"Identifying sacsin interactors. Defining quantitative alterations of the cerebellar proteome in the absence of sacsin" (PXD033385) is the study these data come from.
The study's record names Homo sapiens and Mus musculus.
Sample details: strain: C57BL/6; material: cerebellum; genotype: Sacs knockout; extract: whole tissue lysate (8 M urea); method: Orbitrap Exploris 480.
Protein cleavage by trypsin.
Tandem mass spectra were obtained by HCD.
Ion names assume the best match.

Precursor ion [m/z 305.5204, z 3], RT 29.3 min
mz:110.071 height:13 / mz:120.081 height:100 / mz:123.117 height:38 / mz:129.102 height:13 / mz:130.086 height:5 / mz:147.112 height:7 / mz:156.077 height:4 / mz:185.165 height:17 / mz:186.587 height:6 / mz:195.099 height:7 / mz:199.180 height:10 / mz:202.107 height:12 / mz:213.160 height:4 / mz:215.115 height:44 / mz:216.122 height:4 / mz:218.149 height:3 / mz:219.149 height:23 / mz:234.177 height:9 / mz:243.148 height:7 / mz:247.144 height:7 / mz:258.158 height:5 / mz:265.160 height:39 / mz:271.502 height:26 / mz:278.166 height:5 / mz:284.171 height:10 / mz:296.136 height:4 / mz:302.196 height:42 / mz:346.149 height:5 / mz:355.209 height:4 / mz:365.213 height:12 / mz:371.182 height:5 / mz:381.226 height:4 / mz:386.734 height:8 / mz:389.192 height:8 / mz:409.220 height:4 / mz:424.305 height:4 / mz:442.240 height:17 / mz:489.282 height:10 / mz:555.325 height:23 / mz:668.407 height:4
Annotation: 147.112 y1, 284.171 y2, 355.209 y3, 442.240 y4, 555.325 y5, 278.166 y5^2, 668.407 y6, 247.144 b2, 129.102 y1-H2O, 130.086 y1-NH3, 219.149 a2, 296.136 int(SAH), 409.220 int(LSAH), 110.071 Imm-H, 120.081 Imm-F
Candidate: FVILSAHK
Assignment confidence: 0.99
Modified residues: none; Elemental formula: C44H71N11O10; Monoisotopic mass: 913.5385 Da; Error: +0.9 ppm; Explained intensity: 42%; Bond coverage: 6 of 7; Precursor neutral mass: 913.539 Da; Residues the ladder does not order: F1-V2